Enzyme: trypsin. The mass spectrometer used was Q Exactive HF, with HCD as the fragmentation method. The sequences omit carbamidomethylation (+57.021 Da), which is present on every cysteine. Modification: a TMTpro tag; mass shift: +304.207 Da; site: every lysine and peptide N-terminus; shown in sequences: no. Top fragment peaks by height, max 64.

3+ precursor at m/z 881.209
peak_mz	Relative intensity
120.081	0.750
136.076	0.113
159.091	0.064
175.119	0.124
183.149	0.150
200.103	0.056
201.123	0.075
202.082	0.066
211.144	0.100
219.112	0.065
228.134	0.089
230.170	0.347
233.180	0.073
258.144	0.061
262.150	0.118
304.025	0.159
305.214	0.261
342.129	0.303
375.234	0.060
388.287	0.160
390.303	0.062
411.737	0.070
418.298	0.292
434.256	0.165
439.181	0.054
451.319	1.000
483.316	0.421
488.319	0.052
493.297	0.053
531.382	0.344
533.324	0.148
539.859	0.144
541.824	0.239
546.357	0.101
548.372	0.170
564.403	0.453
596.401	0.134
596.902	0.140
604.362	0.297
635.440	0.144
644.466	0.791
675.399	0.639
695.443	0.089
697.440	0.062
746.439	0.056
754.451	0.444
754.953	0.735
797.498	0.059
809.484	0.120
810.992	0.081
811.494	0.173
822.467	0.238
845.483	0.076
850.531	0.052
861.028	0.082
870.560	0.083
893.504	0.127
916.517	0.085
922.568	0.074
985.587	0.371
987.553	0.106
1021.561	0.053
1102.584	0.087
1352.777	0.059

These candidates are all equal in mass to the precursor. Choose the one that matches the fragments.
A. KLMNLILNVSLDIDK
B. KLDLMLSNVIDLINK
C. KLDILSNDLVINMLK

Choose C, KLDILSNDLVINMLK.

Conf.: almost certain
Assignments: 305.214 [cleaved tag], 451.319 [y1], 483.316 [b3++], 539.859 [b4++], 564.403 [y2], 596.401 [b5++], 596.902 [b5++ isotope], 695.443 [y3], 754.451 [b8++], 754.953 [b8++ isotope], 809.484 [y4], 810.992 [b9++], 922.568 [y5]